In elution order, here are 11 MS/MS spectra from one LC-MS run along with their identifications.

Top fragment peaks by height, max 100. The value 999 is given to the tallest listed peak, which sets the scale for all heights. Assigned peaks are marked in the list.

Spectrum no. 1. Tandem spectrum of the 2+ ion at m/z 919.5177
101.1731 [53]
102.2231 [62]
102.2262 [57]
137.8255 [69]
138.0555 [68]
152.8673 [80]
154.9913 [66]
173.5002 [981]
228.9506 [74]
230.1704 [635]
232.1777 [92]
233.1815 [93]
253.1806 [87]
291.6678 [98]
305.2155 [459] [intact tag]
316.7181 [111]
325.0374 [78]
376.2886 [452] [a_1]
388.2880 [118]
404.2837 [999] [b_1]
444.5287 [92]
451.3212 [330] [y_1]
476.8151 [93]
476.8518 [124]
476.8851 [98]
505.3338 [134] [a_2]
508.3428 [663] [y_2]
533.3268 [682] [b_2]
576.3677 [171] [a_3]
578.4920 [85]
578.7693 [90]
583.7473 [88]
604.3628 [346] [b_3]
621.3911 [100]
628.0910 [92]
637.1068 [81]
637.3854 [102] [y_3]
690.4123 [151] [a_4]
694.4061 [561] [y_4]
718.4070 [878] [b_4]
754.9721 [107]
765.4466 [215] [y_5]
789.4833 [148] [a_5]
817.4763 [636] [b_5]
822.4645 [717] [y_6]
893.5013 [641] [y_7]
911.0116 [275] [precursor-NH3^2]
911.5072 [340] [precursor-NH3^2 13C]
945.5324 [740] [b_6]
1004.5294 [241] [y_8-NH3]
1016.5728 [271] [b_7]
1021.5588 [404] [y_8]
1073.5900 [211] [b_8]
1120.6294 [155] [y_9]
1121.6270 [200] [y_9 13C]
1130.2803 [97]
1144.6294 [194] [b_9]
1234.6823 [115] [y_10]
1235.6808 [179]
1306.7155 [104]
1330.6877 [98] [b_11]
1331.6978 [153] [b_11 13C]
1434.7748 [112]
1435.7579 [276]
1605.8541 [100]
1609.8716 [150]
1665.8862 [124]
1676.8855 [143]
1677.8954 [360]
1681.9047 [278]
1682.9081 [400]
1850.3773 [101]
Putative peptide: [+304.2071]-VEANVQAGAGEGK[+304.2071]
Posterior probability: 99%

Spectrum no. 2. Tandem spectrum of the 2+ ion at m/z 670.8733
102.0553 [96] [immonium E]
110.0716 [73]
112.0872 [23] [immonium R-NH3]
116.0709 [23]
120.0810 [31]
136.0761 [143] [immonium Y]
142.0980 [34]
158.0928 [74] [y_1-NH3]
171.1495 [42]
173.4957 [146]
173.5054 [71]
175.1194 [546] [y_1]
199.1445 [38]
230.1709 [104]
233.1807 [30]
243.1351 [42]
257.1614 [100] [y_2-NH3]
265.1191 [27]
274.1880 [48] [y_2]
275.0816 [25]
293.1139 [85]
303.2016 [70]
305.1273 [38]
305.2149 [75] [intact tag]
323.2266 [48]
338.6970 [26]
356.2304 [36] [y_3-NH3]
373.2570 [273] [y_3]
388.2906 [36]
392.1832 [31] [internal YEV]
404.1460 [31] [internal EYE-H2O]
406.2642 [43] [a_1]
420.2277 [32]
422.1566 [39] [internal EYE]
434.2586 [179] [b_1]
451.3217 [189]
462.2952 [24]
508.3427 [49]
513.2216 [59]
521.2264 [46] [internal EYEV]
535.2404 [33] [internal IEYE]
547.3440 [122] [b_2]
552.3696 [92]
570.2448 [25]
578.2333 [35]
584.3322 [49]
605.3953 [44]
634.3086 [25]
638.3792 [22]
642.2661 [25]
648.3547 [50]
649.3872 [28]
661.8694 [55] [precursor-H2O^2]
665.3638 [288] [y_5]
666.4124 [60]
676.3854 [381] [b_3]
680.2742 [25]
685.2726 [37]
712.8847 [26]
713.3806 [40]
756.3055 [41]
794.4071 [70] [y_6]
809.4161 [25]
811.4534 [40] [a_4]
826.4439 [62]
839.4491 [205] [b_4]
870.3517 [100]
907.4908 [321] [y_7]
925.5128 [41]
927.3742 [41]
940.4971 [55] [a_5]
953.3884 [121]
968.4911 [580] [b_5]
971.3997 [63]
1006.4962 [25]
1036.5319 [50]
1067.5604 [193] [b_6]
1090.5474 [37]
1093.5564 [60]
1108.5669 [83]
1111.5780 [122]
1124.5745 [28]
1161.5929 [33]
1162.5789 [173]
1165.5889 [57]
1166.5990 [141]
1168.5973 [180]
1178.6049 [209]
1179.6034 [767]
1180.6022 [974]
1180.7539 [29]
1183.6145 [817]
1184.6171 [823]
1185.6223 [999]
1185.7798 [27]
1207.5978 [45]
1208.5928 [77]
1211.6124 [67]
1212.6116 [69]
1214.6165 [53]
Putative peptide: [+304.2071]-EIEYEVVR
Posterior probability: 99%

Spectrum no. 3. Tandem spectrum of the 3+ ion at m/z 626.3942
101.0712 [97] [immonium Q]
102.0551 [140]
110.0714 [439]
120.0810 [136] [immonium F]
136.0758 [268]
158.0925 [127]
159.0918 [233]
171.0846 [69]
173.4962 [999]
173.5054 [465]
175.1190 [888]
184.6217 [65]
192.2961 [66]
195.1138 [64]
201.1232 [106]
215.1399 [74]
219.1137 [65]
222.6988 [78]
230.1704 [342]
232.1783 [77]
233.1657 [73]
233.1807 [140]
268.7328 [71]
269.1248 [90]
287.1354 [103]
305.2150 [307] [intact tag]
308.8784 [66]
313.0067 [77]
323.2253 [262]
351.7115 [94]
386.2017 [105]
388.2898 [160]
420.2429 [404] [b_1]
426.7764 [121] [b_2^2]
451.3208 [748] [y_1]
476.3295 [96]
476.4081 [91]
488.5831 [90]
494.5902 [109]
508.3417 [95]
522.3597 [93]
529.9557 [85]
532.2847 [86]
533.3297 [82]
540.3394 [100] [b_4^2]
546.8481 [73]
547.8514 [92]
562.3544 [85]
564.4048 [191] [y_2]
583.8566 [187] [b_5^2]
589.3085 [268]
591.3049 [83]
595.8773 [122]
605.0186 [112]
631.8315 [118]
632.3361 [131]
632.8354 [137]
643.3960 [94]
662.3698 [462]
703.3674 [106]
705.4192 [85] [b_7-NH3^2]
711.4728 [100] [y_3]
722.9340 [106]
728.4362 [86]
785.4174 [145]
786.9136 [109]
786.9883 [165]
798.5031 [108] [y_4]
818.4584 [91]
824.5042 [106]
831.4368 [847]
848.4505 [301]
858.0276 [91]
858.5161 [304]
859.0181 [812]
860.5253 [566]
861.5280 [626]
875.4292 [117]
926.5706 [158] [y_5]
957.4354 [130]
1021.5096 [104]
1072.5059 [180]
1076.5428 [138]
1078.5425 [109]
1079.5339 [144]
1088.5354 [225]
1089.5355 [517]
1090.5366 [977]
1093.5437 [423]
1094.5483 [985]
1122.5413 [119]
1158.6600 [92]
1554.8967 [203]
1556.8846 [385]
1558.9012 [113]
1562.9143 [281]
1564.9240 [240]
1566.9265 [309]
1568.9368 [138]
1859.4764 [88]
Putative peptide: [+304.2071]-DK[+304.2071]VQSFLK[+304.2071]
Posterior probability: 90%

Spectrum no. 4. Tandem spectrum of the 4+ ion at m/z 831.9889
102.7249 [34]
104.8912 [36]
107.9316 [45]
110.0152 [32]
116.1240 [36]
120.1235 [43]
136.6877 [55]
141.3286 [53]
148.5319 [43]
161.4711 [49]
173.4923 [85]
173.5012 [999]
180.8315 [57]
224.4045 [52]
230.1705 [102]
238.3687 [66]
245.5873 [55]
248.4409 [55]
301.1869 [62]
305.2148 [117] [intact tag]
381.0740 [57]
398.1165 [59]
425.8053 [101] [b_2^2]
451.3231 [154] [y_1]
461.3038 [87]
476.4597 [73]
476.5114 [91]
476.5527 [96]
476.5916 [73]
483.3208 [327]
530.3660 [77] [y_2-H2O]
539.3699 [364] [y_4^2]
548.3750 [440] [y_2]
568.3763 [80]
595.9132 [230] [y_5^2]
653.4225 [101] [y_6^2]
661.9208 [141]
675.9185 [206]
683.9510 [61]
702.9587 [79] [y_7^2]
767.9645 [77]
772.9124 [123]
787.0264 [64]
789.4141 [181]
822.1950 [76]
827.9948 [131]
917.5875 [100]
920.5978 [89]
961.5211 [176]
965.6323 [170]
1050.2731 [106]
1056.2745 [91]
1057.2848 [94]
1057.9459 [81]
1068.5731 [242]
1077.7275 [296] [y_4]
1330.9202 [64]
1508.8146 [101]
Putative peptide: [+304.2071]-LK[+304.2071]NGLSQPSEEEVDIPK[+304.2071]PK[+304.2071]
Posterior probability: 90%

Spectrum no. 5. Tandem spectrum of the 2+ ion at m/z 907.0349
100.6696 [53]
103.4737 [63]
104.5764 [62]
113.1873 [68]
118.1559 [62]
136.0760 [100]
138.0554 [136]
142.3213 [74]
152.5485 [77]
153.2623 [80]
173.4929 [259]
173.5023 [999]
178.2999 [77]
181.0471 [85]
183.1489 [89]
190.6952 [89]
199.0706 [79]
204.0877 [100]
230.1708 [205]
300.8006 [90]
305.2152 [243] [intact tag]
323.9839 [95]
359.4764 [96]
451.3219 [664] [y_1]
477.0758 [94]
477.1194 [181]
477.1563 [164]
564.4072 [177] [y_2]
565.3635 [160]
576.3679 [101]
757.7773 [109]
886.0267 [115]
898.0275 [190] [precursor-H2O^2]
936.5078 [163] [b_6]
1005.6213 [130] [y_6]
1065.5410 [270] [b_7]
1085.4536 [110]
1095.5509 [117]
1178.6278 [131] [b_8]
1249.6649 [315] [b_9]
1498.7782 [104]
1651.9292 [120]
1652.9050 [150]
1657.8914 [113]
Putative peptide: [+304.2071]-SSSLEQELALK[+304.2071]
Posterior probability: 99%

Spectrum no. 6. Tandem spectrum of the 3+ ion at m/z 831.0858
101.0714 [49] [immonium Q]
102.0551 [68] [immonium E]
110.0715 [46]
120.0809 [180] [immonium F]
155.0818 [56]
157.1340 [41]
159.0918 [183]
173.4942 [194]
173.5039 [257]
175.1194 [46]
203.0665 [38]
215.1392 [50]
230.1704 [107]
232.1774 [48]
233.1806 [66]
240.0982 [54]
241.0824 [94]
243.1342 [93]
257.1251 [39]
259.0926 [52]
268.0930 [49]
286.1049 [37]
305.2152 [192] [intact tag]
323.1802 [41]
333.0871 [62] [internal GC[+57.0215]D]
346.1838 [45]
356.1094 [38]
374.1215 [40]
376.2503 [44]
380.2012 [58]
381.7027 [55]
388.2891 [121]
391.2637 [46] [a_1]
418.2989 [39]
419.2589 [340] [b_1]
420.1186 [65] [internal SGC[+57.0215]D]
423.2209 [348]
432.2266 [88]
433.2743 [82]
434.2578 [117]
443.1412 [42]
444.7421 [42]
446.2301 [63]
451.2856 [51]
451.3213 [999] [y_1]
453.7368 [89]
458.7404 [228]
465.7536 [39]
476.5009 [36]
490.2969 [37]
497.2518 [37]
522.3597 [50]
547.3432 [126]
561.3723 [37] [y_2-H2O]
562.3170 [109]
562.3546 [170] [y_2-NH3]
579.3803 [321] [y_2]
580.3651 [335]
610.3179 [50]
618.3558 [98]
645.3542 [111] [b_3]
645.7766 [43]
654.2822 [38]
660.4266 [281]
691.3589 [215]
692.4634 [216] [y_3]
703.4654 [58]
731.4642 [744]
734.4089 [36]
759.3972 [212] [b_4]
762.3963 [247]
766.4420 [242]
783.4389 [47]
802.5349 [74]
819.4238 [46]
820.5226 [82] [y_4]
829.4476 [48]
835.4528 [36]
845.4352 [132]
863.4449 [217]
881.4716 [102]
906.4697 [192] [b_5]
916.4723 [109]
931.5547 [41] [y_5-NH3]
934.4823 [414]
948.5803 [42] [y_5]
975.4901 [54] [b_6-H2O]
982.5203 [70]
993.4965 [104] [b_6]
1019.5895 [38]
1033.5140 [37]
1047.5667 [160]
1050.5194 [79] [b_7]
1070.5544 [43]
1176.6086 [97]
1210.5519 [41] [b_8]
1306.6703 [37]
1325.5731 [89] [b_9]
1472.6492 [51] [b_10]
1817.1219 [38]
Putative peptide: [+304.2071]-NPENFSGC[+57.0215]DFAQQIQK[+304.2071]
Posterior probability: 99%
Probably mixed in: [+304.2071]-QEEATALEEDSTDWEK[+304.2071] [z=3] - b_2 562.3170, y_2 580.3651, b_3 691.3589, b_4 762.3963, y_3 766.4420, b_5 863.4449, y_4 881.4716, b_6 934.4823, y_5 982.5203, b_7 1047.5667, b_8 1176.6086

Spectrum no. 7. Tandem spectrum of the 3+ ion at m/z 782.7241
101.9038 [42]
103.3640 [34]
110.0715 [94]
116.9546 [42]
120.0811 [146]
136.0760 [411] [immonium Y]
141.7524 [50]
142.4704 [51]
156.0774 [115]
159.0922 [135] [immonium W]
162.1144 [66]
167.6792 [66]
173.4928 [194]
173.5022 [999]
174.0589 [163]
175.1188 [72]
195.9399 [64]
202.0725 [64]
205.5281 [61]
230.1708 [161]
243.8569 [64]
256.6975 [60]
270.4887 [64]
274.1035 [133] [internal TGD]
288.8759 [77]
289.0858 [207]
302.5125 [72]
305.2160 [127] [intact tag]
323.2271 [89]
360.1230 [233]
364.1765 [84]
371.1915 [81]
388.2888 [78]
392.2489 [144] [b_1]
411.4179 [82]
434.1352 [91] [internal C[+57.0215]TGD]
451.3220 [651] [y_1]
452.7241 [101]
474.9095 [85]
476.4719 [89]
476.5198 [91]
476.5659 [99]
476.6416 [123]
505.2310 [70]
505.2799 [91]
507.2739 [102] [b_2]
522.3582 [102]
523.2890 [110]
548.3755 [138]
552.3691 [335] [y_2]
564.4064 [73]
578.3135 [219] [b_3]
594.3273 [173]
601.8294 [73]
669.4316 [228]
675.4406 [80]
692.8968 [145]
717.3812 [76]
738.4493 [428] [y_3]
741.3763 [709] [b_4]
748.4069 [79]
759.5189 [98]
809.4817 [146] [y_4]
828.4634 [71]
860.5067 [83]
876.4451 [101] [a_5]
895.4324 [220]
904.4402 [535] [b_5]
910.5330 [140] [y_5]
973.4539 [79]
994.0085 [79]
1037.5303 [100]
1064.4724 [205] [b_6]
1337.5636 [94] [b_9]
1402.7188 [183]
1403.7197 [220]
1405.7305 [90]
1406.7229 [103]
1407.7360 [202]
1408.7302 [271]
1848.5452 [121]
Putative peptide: [+304.2071]-SDAYYC[+57.0215]TGDVTAWTK[+304.2071]
Posterior probability: 99%

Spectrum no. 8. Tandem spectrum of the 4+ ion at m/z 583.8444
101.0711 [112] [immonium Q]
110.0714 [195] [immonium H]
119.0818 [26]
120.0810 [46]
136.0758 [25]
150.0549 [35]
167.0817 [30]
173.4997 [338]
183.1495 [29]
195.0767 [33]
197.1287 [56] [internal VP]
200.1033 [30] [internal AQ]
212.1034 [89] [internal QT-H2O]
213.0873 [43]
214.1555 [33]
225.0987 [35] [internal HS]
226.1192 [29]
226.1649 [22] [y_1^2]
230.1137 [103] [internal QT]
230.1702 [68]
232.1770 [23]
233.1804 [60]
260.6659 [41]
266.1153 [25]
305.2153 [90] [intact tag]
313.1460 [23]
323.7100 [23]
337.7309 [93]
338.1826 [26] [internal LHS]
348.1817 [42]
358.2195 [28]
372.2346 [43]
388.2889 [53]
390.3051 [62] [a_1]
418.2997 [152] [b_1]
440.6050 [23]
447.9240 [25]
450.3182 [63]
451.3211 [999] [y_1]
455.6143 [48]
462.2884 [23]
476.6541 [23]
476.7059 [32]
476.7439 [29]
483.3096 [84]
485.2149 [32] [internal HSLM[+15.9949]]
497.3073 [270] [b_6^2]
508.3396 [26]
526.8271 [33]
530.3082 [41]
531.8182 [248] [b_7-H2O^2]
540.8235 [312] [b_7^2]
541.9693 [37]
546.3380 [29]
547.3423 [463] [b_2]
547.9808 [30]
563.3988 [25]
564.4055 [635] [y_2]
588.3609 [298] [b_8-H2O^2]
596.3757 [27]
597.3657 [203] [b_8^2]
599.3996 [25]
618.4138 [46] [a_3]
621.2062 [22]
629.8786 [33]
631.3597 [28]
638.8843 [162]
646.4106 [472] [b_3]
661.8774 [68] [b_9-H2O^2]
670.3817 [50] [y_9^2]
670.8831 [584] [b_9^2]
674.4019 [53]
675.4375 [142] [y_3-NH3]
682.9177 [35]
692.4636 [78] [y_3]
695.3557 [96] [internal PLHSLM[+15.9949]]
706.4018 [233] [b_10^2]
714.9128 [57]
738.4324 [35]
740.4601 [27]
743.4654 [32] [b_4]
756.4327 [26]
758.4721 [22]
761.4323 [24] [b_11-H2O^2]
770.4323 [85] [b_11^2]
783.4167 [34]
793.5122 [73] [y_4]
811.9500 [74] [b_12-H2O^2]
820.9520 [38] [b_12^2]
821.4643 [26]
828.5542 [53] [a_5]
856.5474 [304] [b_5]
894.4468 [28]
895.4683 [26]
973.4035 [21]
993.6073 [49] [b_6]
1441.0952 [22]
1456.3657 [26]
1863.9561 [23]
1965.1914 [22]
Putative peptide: [+304.2071]-IEVPLHSLM[+15.9949]AQTQLK[+304.2071]
Posterior probability: 99%

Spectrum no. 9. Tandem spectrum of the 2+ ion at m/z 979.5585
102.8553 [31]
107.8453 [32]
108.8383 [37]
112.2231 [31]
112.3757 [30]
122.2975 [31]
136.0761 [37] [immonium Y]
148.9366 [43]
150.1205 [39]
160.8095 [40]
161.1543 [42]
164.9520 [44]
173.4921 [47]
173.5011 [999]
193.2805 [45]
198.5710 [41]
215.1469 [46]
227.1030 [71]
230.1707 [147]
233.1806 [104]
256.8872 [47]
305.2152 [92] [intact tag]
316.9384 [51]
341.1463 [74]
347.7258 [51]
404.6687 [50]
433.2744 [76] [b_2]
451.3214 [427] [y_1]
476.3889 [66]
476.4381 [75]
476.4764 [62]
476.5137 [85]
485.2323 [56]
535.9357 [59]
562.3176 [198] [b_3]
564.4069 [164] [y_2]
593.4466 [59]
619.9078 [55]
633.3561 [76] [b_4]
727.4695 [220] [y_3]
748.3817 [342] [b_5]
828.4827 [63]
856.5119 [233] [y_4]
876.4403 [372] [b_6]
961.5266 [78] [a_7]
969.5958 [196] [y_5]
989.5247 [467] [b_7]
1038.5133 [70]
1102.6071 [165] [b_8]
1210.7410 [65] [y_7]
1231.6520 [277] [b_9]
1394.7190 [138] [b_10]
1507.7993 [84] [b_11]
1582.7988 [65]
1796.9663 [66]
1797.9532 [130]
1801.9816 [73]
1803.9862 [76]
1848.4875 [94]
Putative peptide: [+304.2071]-GAEADQIIEYLK[+304.2071]
Posterior probability: 99%

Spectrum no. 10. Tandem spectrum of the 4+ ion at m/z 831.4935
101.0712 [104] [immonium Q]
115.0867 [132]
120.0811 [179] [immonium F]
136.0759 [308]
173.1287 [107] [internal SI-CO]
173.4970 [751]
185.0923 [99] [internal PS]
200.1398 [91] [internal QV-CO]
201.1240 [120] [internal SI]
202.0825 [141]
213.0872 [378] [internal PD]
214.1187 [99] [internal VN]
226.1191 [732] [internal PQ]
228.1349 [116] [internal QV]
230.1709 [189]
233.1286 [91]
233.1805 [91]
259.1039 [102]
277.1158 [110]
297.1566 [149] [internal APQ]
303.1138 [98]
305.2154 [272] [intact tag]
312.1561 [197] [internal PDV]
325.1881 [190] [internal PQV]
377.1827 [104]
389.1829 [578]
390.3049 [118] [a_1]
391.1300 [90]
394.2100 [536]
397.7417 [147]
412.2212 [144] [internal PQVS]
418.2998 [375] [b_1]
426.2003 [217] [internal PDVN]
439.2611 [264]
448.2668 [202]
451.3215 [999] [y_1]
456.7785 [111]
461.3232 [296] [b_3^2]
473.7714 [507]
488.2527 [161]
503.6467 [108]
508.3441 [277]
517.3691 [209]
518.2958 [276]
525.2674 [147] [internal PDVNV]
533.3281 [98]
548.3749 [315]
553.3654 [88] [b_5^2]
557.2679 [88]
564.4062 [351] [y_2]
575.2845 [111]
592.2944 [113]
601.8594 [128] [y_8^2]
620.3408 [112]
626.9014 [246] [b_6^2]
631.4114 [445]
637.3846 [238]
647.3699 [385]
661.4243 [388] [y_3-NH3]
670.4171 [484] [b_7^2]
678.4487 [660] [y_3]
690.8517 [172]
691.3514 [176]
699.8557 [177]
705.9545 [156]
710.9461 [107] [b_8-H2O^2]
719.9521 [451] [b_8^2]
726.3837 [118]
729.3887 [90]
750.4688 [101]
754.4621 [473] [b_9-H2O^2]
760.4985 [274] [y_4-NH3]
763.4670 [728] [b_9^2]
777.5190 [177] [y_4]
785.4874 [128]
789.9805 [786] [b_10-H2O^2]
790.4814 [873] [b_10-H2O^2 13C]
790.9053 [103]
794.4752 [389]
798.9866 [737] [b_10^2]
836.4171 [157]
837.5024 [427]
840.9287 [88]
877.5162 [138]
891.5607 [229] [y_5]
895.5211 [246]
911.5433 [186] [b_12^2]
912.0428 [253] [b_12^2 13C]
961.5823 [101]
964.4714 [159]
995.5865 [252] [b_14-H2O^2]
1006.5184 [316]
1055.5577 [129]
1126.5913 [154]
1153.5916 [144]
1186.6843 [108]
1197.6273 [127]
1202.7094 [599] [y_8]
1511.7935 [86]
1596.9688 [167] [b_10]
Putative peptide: [+304.2071]-IK[+304.2071]APSFSVSAPQVSIPDVNVNLK[+304.2071]
Posterior probability: 99%

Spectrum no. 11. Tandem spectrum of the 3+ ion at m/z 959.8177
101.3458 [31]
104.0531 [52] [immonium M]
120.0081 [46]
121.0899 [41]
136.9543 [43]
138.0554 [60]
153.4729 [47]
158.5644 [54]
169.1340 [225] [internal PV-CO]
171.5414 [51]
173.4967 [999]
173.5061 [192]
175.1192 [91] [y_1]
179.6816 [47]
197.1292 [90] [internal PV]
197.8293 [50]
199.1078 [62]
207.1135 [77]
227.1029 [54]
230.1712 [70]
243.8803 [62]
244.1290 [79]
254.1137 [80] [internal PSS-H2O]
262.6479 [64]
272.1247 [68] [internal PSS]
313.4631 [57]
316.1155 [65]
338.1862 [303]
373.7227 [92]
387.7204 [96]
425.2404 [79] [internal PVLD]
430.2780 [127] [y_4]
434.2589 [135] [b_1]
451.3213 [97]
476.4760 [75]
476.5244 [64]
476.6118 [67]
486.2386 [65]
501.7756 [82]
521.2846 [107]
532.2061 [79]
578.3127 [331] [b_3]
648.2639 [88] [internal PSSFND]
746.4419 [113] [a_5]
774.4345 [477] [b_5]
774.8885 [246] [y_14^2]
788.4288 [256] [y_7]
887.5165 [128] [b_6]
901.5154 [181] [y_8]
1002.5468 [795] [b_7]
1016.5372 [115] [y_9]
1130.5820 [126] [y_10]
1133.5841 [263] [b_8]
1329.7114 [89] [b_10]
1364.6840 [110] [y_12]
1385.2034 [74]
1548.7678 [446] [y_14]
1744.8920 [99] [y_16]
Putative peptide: [+304.2071]-ESGPVLDMPVPSSFNDITQEAALR
Posterior probability: 90%

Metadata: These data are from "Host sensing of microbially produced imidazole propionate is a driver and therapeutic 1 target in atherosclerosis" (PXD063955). Organism: Mus musculus. enzyme=trypsin. The instrument was Orbitrap Fusion, and the fragmentation method was HCD.